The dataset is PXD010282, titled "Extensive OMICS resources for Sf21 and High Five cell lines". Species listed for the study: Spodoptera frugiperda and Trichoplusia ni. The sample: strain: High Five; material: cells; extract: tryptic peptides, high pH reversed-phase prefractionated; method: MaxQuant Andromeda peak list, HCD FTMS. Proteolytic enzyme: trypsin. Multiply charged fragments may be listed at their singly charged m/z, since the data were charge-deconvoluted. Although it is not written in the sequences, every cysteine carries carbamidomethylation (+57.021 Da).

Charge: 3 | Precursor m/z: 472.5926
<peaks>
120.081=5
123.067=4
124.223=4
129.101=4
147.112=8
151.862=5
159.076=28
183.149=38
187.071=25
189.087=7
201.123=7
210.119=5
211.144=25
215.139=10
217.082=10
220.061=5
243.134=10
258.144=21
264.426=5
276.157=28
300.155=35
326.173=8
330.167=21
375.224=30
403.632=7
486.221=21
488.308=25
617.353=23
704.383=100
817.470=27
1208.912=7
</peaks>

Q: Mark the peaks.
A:
147.112,y(1) +K
276.157,y(2) +E
375.224,y(3) +V
488.308,y(4) +I
617.353,y(5) +E
704.383,y(6) +S
817.470,y(7) +L
187.071,b(2) +DA
300.155,b(3) +L
486.221,b(5) +EG
129.101,y(1)-H2O
258.144,y(2)-H2O
159.076,a(2)
189.087,int SE-CO
201.123,int LS
215.139,int LE-CO
217.082,int SE
243.134,int LE
330.167,int LSE

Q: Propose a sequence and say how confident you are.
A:
  DALEGILSEIVEK (confidence 99%)

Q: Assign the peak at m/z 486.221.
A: The peak at m/z 486.221 is assigned to b(5), which represents the first 5 residues (DALEG), charge 1+.

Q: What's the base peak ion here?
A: m/z 704.383 is labelled y(6), which refers to the last 6 residues (SEIVEK), charge 1+.

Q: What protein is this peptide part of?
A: Coiled-coil domain-containing protein 43 (SFRICE_008083, A0A2H1WGR3, Spodoptera frugiperda), residues 45 to 57; it is shared, with other genes numbering 2.

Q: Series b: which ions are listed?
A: b2, b3 and b5.